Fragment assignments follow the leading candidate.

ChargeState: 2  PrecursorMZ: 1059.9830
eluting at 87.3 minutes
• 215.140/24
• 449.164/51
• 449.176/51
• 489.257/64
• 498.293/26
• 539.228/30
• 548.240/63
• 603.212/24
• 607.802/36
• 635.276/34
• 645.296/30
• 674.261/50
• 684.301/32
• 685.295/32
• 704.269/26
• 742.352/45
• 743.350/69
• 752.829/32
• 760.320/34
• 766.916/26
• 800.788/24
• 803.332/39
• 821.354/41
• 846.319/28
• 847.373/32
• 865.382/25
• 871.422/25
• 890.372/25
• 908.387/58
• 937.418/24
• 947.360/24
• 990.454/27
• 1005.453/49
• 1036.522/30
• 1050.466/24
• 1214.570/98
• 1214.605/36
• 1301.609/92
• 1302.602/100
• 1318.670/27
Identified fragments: {"489.257": "y4", "603.212": "b5", "674.261": "b6", "846.319": "b8", "865.382": "b17++", "947.360": "b9"}
Candidates: {"SVHC(triox)QAGDTVGEGDLLVELE": "35%"}
Precursor neutral mass: 2117.951 Da

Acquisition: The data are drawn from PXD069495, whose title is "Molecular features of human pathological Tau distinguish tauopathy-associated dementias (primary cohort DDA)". Material from Homo sapiens was analysed. Sample conditions: material: cerebral cortex; clinical group: Alzheimer disease; extract: sarkosyl-insoluble fraction. Digestion enzyme: trypsin. Mass spectrometer: timsTOF Pro.